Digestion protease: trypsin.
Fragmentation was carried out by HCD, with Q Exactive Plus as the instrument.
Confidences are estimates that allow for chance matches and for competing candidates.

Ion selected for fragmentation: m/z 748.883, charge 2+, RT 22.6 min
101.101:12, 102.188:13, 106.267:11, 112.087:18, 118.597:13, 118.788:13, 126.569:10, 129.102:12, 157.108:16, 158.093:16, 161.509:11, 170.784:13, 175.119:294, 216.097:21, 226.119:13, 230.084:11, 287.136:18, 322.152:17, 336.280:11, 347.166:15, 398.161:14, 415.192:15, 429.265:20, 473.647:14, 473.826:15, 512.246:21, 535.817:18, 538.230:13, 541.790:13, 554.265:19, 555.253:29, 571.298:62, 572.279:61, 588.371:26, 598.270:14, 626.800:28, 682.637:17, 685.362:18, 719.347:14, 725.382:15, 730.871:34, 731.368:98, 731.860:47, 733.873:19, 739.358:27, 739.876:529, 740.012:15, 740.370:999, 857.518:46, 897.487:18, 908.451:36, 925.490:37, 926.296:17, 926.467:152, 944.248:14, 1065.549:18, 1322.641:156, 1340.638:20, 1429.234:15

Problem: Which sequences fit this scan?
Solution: QSAQRPGSLPQGDR
Reliability: near certain
Next best: nothing close

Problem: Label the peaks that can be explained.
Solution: 112.09 [immonium R-NH3]; 157.11 [y1-H2O+]; 158.09 [y1-NH3+]; 175.12 [y1+]; 216.10 [b2+]; 226.12 [internal PQ]; 287.14 [b3+]; 347.17 [y3+]; 398.16 [b4-NH3+]; 415.19 [b4+]; 541.79 [y10++]; 554.27 [b5-NH3+]; 555.25 [y5-NH3+]; 571.30 [b5+]; 572.28 [y5+]; 685.36 [y6+]; 725.38 [b7+]; 739.88 [prec-H2O++]; 740.37 [prec-NH3++]; 897.49 [a9+]; 908.45 [b9-NH3+]; 925.49 [b9+]; 926.47 [y9+]; 1065.55 [y10-NH3+]; 1322.64 [b13+]

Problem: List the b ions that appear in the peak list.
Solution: b2, b3, b4, b5, b7, b9 and b13.

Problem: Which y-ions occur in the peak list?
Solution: y1, y3, y5, y6, y9 and y10.

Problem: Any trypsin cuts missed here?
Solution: None.